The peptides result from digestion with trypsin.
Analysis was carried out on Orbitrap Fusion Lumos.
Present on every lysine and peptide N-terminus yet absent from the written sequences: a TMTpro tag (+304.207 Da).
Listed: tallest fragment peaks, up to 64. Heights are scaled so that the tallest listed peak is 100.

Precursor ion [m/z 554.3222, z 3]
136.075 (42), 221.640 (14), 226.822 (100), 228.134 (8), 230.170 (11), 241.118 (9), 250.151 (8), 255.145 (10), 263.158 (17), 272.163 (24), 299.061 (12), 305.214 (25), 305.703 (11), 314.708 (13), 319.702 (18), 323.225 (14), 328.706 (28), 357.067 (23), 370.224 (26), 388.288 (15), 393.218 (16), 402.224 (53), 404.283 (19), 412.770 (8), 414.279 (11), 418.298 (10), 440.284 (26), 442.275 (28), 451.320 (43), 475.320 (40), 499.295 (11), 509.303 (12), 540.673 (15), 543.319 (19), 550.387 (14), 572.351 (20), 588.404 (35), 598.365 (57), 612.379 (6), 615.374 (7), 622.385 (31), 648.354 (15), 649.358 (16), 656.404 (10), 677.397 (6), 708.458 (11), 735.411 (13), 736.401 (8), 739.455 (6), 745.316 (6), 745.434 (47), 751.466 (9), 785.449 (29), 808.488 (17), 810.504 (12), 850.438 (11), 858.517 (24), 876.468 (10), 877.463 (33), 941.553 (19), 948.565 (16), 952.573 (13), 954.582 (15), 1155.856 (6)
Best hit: HTLM[+15.9949]LFGGIVPR (99%)
PTMs: oxidation on M4 | Elemental formula: C70[13C]7H126N18[15N]2O18S | Calculated monoisotopic mass: 1659.9455 Da | Intensity explained: 34% | Cleavages seen: 6 of 11
Matched peaks:
136.075 42 unassigned
221.640 14 b1²⁺
226.822 100 unassigned
228.134 8 internal GGI
230.170 11 unassigned
241.118 9 unassigned
250.151 8 unassigned
255.145 10 y2-NH3
263.158 17 b2-H2O²⁺
272.163 24 b2²⁺
299.061 12 unassigned
305.214 25 tag ion
305.703 11 unassigned
314.708 13 unassigned
319.702 18 b3-H2O²⁺
323.225 14 unassigned
328.706 28 b3²⁺
357.067 23 unassigned
370.224 26 unassigned
388.288 15 unassigned
393.218 16 b4-H2O²⁺
402.224 53 b4²⁺
404.283 19 unassigned
412.770 8 unassigned
414.279 11 a1
418.298 10 unassigned
440.284 26 unassigned
442.275 28 b1
451.320 43 unassigned
475.320 40 unassigned
499.295 11 unassigned
509.303 12 unassigned
540.673 15 unassigned
543.319 19 b2
550.387 14 unassigned
572.351 20 unassigned
588.404 35 unassigned
598.365 57 y6
612.379 6 unassigned
615.374 7 unassigned
622.385 31 unassigned
648.354 15 unassigned
649.358 16 unassigned
656.404 10 b3
677.397 6 unassigned
708.458 11 unassigned
735.411 13 unassigned
736.401 8 unassigned
739.455 6 unassigned
745.316 6 unassigned
745.434 47 y7
751.466 9 unassigned
785.449 29 unassigned
808.488 17 unassigned
810.504 12 unassigned
850.438 11 unassigned
858.517 24 y8
876.468 10 unassigned
877.463 33 unassigned
941.553 19 y9-CH4SO
948.565 16 unassigned
952.573 13 unassigned
954.582 15 unassigned
1155.856 6 unassigned